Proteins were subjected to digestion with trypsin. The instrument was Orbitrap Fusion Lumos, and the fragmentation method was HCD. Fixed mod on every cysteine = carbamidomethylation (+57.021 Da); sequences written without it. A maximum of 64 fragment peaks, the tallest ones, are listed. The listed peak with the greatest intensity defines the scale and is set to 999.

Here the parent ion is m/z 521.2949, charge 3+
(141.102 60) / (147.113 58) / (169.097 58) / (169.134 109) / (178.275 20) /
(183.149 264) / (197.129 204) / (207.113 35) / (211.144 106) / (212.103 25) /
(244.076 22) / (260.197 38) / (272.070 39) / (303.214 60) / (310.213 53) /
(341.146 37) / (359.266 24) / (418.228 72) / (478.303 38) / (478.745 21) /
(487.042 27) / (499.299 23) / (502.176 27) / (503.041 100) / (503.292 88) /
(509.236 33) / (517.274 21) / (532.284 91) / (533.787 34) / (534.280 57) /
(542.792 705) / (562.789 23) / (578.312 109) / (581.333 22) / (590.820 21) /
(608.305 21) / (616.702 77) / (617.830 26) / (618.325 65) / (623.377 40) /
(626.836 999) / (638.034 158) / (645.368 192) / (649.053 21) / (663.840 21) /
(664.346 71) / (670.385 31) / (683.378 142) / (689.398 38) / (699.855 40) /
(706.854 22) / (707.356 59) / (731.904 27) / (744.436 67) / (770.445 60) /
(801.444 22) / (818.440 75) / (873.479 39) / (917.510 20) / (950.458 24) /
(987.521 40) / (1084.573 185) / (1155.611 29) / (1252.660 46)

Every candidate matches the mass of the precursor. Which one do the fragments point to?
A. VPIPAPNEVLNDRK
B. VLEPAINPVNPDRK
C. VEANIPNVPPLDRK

A, peptide VPIPAPNEVLNDRK. For the b and y ions, the match counts are 21 for A, 4 for B and 3 for C.

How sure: 0.99
Annotated peaks: y11++ 626.836, y9++ 542.792, internal-PI-CO 183.149, b2+ 197.129, y5+ 645.368, y9+ 1084.573, y12++ 683.378, y10++ 578.312, a2+ 169.134, internal-PI 211.144, y4+ 532.284, b8+ 818.440, y11+++ 418.228, y6+ 744.436, y11-NH3++ 618.325, y2+ 303.214, internal-PA-CO 141.102, y1+ 147.113, internal-PA 169.097, y9-NH3++ 534.280, b3+ 310.213, y11+ 1252.660, y8+ 987.521, y7+ 873.479, b5+ 478.303, b7+ 689.398, internal-PNE 341.146, y9-H2O++ 533.787, internal-PAPNE 509.236, y10+ 1155.611, y13++ 731.904, y11-H2O++ 617.830, internal-PN 212.103, internal-PAPNEV 608.305, b9+ 917.510